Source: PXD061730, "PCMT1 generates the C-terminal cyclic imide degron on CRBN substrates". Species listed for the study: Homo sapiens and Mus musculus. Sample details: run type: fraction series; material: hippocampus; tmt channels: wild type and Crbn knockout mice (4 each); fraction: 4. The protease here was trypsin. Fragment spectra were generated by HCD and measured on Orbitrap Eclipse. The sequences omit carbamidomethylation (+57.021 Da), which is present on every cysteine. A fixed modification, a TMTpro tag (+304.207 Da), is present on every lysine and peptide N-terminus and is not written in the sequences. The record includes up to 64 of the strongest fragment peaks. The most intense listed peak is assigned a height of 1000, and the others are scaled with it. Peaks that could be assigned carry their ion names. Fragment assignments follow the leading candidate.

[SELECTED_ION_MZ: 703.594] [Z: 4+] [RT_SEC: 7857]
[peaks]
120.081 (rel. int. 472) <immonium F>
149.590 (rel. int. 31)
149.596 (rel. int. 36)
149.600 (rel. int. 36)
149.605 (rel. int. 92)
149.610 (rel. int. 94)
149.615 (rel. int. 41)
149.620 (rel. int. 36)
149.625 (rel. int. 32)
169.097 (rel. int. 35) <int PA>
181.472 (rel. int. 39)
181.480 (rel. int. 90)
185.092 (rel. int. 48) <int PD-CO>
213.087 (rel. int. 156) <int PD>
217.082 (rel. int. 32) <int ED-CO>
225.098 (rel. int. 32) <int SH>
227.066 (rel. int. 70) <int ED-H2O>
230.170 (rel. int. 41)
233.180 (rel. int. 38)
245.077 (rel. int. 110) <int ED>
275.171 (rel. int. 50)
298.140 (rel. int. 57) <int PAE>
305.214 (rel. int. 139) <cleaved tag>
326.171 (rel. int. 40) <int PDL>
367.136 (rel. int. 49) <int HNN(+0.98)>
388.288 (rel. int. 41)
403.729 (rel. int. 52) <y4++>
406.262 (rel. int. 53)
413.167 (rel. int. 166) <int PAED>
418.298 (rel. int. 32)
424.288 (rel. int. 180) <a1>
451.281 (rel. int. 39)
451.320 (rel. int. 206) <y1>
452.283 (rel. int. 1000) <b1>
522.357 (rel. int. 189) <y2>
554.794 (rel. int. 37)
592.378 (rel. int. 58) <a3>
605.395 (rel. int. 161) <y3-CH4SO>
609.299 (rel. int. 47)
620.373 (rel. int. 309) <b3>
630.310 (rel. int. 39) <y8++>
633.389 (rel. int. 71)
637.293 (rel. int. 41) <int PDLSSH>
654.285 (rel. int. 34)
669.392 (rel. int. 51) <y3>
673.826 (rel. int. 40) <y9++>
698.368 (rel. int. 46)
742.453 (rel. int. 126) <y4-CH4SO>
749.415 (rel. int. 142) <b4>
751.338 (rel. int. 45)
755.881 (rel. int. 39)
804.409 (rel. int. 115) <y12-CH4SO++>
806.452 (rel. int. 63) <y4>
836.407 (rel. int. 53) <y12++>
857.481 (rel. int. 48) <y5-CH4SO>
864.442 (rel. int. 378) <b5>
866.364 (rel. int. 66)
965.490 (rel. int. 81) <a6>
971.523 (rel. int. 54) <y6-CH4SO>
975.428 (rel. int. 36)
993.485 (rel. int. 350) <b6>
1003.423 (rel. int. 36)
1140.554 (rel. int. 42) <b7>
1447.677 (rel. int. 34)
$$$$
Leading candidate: FPAEDEFPDLSSHNN(+0.98)HM(+15.99)AK
Certainty: 0.55
Also possible: FPAEDEFPDLSSHN(+0.98)NHM(+15.99)AK (confidence 0.40)
The fragments leave the site open.